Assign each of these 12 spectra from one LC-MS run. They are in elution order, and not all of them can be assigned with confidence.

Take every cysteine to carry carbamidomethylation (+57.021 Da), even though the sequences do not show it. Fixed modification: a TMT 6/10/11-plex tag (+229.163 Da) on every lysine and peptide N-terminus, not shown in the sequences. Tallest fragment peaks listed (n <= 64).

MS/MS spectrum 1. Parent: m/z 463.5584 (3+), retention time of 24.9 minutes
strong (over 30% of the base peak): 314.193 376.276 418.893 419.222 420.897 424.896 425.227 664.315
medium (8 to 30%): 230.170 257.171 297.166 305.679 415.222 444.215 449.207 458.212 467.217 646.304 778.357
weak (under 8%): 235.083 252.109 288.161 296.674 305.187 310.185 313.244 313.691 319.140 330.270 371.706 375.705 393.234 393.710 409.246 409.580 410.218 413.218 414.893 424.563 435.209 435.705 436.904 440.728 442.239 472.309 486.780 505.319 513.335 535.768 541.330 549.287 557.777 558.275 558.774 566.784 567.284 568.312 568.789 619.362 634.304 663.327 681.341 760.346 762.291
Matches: {"YS(ph)SDNHK": "highly likely, 90%", "YSS(ph)DNHK": "less likely, 5%"}
Positional isomers that this scan does not fully resolve.
Monoisotopic mass: 1387.6539 Da
Backbone bonds with an ion: 6 of 6
Source protein: Regulator of chromosome condensation, putative (PF3D7_0418600, Q8I1Q1)
Location: 79-85
Peak identities, assuming the first: {"y1": 376.28, "y2": 513.34, "y2++": 257.17, "y3++": 314.19, "y4++": 371.71, "y5++": 415.22, "b1": 393.23, "b4": 762.29, "y3-NH3++": 305.68, "b3-H3PO4": 549.29, "b4-H3PO4": 664.32, "b5-H3PO4": 778.36, "b6-H3PO4++": 458.21, "whole tag": 230.17}

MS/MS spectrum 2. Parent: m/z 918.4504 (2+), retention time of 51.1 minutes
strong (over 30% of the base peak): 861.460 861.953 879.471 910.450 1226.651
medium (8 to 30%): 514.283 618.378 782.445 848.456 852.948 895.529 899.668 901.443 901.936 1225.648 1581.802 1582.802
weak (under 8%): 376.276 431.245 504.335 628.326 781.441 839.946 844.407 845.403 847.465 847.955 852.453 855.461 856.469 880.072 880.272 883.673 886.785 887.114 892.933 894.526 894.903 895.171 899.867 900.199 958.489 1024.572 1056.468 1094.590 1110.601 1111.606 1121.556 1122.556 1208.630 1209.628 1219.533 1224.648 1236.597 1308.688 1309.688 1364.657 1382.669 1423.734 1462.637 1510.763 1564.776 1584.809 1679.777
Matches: {"SNT(ph)NSELYNQK": "more likely than not, 75%", "S(ph)NTNSELYNQK": "less likely, 15%"}
Positional isomers that this scan does not fully resolve.
Source protein: Eukaryotic translation initation factor 4 gamma (PF3D7_1312900, C0H5B1)
Location: 49-59
Peak identities, assuming the first: {"y1": 376.28, "y2": 504.34, "y3": 618.38, "y4": 781.44, "y5": 894.53, "y7": 1110.60, "y8": 1224.65, "b2": 431.25, "b3-H3PO4": 514.28, "b4-H3PO4": 628.33, "b6-H3PO4": 844.41}

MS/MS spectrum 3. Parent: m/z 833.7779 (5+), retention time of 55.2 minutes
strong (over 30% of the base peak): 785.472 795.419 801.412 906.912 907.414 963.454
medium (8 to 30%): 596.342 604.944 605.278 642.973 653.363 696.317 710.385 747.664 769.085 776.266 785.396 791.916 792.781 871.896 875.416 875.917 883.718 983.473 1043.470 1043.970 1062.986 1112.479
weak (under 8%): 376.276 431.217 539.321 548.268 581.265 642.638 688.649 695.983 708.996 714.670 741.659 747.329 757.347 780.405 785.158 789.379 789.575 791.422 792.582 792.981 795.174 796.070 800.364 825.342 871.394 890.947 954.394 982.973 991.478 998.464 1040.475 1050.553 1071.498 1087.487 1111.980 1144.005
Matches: {"HIGDDDNVCRTNDAICSNES(ph)YNNNNDDKK": "highly likely, 85%"}
Monoisotopic mass: 4163.8519 Da
Backbone bonds with an ion: 13 of 28
Source protein: Tripartite motif protein, putative (PF3D7_1307900, Q8IEN6)
Location: 521-549
Peak identities: {"y1": 376.28, "y5++": 539.32, "y6++": 596.34, "y7++": 653.36, "y8++": 710.39, "y9++": 791.92, "y10++": 875.42, "y13++": 1040.48, "y14+++": 747.33, "b8++": 548.27, "b13++": 871.39, "b13+++": 581.27, "b14++": 906.91, "b14+++": 604.94, "b15++": 963.45, "b15+++": 642.64, "b16++": 1043.47, "b16+++": 695.98, "b18++": 1144.01, "y11-H3PO4++": 890.95, "y13-H3PO4++": 991.48, "y14-H3PO4++": 1071.50, "y14-NH3++": 1111.98, "b14+++ iso1": 605.28, "b15+++ iso1": 642.97, "b16+++ iso1": 696.32, "y14+++ iso1": 747.66, "b13++ iso1": 871.90, "y10++ iso1": 875.92, "b14++ iso1": 907.41, "b16++ iso1": 1043.97, "y14-NH3++ iso1": 1112.48}

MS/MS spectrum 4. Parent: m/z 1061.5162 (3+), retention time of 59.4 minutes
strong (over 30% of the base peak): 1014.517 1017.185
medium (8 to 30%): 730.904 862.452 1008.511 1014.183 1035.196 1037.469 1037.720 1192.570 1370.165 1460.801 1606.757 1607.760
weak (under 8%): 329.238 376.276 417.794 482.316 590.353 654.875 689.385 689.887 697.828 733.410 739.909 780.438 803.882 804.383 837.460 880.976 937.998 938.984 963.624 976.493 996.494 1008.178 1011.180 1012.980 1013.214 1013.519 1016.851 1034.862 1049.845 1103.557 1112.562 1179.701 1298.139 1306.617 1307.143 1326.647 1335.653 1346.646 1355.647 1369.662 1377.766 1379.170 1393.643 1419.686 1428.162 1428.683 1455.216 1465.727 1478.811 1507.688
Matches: {"VSGPYENSENSNVTS(ph)ESEETKK": "almost certain, 98%"}
Monoisotopic mass: 3181.5272 Da
Backbone bonds with an ion: 14 of 21
Peak identities: {"y1": 376.28, "y3++": 417.79, "y4": 963.62, "y4++": 482.32, "y6": 1179.70, "y6++": 590.35, "y7++": 654.88, "b1": 329.24, "b5": 733.41, "b6": 862.45, "b7": 976.49, "b9": 1192.57, "b10": 1306.62, "b11": 1393.64, "b12": 1507.69, "b13": 1606.76, "y8-H3PO4": 1377.77, "y8-H3PO4++": 689.39, "y9-H3PO4": 1478.81, "y9-H3PO4++": 739.91, "y8-H3PO4++ iso1": 689.89, "b13 iso1": 1607.76}

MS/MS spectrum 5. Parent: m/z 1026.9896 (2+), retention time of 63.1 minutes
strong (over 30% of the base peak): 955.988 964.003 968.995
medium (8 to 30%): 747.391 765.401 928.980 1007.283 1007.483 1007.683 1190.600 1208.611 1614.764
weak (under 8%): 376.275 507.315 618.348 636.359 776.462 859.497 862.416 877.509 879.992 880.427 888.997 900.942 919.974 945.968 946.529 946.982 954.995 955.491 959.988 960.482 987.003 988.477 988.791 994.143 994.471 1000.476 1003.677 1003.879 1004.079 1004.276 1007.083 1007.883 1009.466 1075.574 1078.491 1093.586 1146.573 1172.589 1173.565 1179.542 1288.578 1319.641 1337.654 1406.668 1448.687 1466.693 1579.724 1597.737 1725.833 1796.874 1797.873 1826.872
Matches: {"YRNITS(ph)EDEEMK": "almost certain, 99%"}
Monoisotopic mass: 2051.9641 Da
Backbone bonds with an ion: 8 of 11
Source protein: FHA domain-containing protein, putative (PF3D7_1307800, Q8IEN7)
Location: 261-272
Peak identities: {"y1": 376.28, "y2": 507.32, "y3": 636.36, "y4": 765.40, "y5": 880.43, "y6": 1009.47, "b4": 776.46, "b5": 877.51, "b8": 1288.58, "y3-H2O": 618.35, "y4-H2O": 747.39, "y5-H2O": 862.42, "y7-H3PO4": 1078.49, "y8-H3PO4": 1179.54, "y10-H3PO4": 1406.67, "b5-H2O": 859.50, "b6-H3PO4": 946.53, "b7-H3PO4": 1075.57, "b8-H3PO4": 1190.60, "b9-H3PO4": 1319.64, "b10-H3PO4": 1448.69, "b11-H3PO4": 1579.72}

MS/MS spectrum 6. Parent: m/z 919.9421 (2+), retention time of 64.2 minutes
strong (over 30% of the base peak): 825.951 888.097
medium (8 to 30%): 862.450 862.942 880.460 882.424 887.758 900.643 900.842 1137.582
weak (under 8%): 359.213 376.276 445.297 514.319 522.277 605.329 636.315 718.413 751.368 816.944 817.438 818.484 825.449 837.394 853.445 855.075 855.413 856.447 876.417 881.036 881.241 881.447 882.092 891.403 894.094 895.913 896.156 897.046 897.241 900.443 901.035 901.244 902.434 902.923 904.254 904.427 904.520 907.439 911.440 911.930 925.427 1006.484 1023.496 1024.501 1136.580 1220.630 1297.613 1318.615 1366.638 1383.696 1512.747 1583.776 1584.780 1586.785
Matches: {"EYNNSSVLCS(ph)K": "highly likely, 90%"}
Monoisotopic mass: 1837.8687 Da
Backbone bonds with an ion: 7 of 10
Source protein: Uncharacterized protein (PF3D7_0530300, C0H4G8)
Location: 466-476
Peak identities: {"y1": 376.28, "b1": 359.21, "b2": 522.28, "b3": 636.32, "b5": 837.39, "b7": 1023.50, "b8": 1136.58, "y2-H3PO4": 445.30, "y3-H3PO4": 605.33, "y4-H3PO4": 718.41, "y6-H3PO4": 904.52}

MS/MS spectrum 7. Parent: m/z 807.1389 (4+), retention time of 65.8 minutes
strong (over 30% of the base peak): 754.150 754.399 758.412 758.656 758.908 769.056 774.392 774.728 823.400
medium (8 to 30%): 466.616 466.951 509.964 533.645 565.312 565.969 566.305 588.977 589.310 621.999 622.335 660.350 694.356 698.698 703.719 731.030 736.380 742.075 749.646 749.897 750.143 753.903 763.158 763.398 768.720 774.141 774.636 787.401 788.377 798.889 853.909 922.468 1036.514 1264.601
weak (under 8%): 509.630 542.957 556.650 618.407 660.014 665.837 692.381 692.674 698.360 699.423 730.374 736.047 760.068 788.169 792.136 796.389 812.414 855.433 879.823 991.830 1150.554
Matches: {"EVT(ph)QRKNTEAS(ph)VNNNVEENYLR": "about even, 45%", "EVTQRKNT(ph)EAS(ph)VNNNVEENYLR": "about even, 45%"}
Positional isomers that this scan does not fully resolve.
Source protein: Secreted ookinete protein, putative (PF3D7_0108700, Q8I255)
Location: 1030-1051
Peak identities, assuming the first: {"y4": 565.31, "y5": 694.36, "y6": 823.40, "y7": 922.47, "y8": 1036.51, "y9": 1150.55, "y10": 1264.60, "b10+++": 565.97, "b13+++": 692.67, "b8-H3PO4++": 699.42, "b10+++ iso1": 566.31}

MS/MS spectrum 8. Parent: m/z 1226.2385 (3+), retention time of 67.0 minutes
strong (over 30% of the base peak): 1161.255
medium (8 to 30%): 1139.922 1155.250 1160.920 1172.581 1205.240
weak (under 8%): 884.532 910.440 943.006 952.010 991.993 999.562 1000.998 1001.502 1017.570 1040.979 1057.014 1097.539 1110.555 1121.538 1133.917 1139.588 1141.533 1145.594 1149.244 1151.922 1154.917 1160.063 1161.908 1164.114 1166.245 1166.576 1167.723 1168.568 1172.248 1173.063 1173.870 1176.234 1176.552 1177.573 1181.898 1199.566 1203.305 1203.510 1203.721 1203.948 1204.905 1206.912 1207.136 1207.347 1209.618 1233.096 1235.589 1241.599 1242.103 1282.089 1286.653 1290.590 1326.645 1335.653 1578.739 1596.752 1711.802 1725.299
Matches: {"NKNS(ph)DKS(ph)ETNDEEEVTVEM(ox)EEK": "about even, 60%", "NKNS(ph)DKSET(ph)NDEEEVTVEM(ox)EEK": "less likely, 25%"}
Positional isomers that this scan does not fully resolve.
Source protein: Uncharacterized protein (PF3D7_0822900, Q8IB63)
Location: 215-236
Peak identities, assuming the first: {"y5": 910.44, "y7": 1110.56, "y8": 1209.62, "y11": 1596.75, "y17++": 1290.59, "b5": 1097.54, "b11++": 1040.98, "y11-H2O": 1578.74, "y17-H3PO4++": 1241.60, "b4-H3PO4": 884.53, "b5-H3PO4": 999.56, "b11-H3PO4++": 991.99, "parent-CH4SO+++": 1204.91, "parent-CH4SO+++ iso1": 1205.24, "y17-H3PO4++ iso1": 1242.10}

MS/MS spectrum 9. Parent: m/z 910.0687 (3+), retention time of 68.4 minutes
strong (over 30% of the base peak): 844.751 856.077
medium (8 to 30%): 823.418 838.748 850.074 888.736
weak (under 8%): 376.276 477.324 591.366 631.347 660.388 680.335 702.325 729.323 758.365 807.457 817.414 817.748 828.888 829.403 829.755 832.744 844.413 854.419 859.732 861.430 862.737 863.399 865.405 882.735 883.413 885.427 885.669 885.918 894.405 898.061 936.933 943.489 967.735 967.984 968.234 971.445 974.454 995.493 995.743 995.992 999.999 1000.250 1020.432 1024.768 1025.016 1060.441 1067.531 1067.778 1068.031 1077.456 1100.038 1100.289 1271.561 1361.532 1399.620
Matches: {"TM(ox)CNINYEGATRS(ph)FS(ph)NTK": "highly likely, 95%"}
Monoisotopic mass: 2727.1841 Da
Backbone bonds with an ion: 8 of 17
Source protein: AP-1 complex subunit gamma, putative (PF3D7_1455500, Q8IKS3)
Location: 292-309
Peak identities: {"y1": 376.28, "y2": 477.32, "y3": 591.37, "y4": 758.37, "y10++": 729.32, "b5": 865.41, "b8": 1271.56, "b10": 1399.62, "b12++": 828.89, "y4-H3PO4": 660.39, "y5-H3PO4": 807.46, "y6-H3PO4": 974.45, "y10-H3PO4++": 680.34, "y13-H3PO4++": 883.41, "b13-H3PO4++": 863.40, "b14-H3PO4++": 936.93, "b15-H3PO4++": 1020.43, "b16-H3PO4++": 1077.46, "parent-CH4SO+++": 888.74}

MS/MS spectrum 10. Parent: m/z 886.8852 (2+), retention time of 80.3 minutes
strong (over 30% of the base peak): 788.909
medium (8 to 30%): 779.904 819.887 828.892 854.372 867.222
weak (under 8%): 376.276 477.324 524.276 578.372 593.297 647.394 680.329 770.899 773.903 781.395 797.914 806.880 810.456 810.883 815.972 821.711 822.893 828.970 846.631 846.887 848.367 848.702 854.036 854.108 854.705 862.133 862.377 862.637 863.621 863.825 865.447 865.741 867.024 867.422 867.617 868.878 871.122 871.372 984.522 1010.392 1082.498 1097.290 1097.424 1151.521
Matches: {"MYS(ph)SSYS(ph)TTK": "about even, 55%", "MYS(ph)SS(ph)YSTTK": "less likely, 30%"}
Positional isomers that this scan does not fully resolve.
Source protein: histone deacetylase (PF3D7_1008000, Q8IJW3)
Location: 390-399
Peak identities, assuming the first: {"y1": 376.28, "y2": 477.32, "y3": 578.37, "y7": 1082.50, "b2": 524.28, "y4-H3PO4": 647.39, "y5-H3PO4": 810.46, "y7-H3PO4": 984.52, "y8-H3PO4": 1151.52, "b3-H3PO4": 593.30, "b4-H3PO4": 680.33, "b6-H2O": 1010.39, "b7-H3PO4": 1097.42}

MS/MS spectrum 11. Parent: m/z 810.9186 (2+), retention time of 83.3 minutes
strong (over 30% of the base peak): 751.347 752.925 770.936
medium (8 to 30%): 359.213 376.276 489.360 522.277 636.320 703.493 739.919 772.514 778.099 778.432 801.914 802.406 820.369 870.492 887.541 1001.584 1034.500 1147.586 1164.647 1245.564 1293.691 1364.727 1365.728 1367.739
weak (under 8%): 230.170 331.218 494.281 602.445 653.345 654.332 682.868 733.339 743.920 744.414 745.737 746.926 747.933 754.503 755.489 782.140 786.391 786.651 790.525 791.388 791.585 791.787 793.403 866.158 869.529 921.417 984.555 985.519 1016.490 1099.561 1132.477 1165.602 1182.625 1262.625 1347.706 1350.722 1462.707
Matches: {"EYNDS(ph)TLLK": "almost certain, 98%"}
Monoisotopic mass: 1619.8213 Da
Backbone bonds with an ion: 8 of 8
Source protein: Uncharacterized protein (PF3D7_0813100, Q8IAW6)
Location: 393-401
Peak identities: {"y1": 376.28, "y2": 489.36, "y3": 602.45, "y4": 703.49, "y5": 870.49, "y6": 985.52, "y7": 1099.56, "y8": 1262.63, "b1": 359.21, "b2": 522.28, "b3": 636.32, "b4": 751.35, "b7": 1132.48, "b8": 1245.56, "y5-H3PO4": 772.51, "y6-H3PO4": 887.54, "y7-H3PO4": 1001.58, "y8-H3PO4": 1164.65, "b4-H2O": 733.34, "b5-H3PO4": 820.37, "b6-H3PO4": 921.42, "b7-H3PO4": 1034.50, "b8-H3PO4": 1147.59, "a1": 331.22, "a2": 494.28, "parent-H2O++": 801.91, "parent-NH3++": 802.41, "whole tag": 230.17}

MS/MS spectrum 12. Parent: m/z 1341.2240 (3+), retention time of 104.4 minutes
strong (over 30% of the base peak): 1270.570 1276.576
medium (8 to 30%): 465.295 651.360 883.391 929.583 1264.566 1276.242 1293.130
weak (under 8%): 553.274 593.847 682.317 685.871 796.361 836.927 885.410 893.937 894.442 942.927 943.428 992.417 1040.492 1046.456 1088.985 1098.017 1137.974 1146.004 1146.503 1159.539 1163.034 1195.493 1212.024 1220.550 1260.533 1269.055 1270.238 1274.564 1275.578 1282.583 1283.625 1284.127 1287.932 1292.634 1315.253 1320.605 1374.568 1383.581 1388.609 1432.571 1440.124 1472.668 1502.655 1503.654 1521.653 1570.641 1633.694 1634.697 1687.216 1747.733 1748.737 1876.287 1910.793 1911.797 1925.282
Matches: {"NKIDQEDS(ph)TMS(ph)DEYNMNNDLYSNEYTNR": "more likely than not, 75%", "NKIDQEDS(ph)T(ph)MSDEYNMNNDLYSNEYTNR": "less likely, 20%", "NKIDQEDST(ph)MS(ph)DEYNMNNDLYSNEYTNR": "less likely, 5%"}
Positional isomers that this scan does not fully resolve.
Source protein: Uncharacterized protein (PF3D7_1241200, Q8I517)
Location: 855-882
Peak identities, assuming the first: {"y4": 553.27, "y5": 682.32, "y6": 796.36, "y7": 883.39, "y8": 1046.46, "y9": 1159.54, "y10": 1274.56, "y11": 1388.61, "y12": 1502.66, "y13": 1633.69, "y14": 1747.73, "y15": 1910.79, "b4": 929.58, "b4++": 465.30, "b6++": 593.85, "b7++": 651.36, "b14++": 1137.97, "b8-H3PO4++": 685.87, "b11-H3PO4++": 885.41, "b12-H3PO4++": 942.93, "b14-H3PO4++": 1088.99, "b15-H3PO4++": 1146.00, "b12-H3PO4++ iso1": 943.43, "b15-H3PO4++ iso1": 1146.50, "y10 iso1": 1275.58, "y12 iso1": 1503.65, "y13 iso1": 1634.70, "y14 iso1": 1748.74, "y15 iso1": 1911.80}

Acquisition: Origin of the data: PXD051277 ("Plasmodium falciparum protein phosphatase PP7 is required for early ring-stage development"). Biological source: Plasmodium falciparum 3D7. Experimental condition: strain: 3D7 DiCre PP7-HA:loxP; material: schizonts (saponin-lysed parasite pellet); medium: RPMI 1640 with Albumax II in human erythrocytes; extract: SMOAC phosphopeptide enrichment, basic reversed-phase fractionation; tmt channels: vehicle (DMSO) vs rapamycin-induced PP7 disruption, 5 each; fraction: fraction 4. Proteolysis was carried out with trypsin. The peptide ions were fragmented by CID; the mass spectrometer was Orbitrap Eclipse.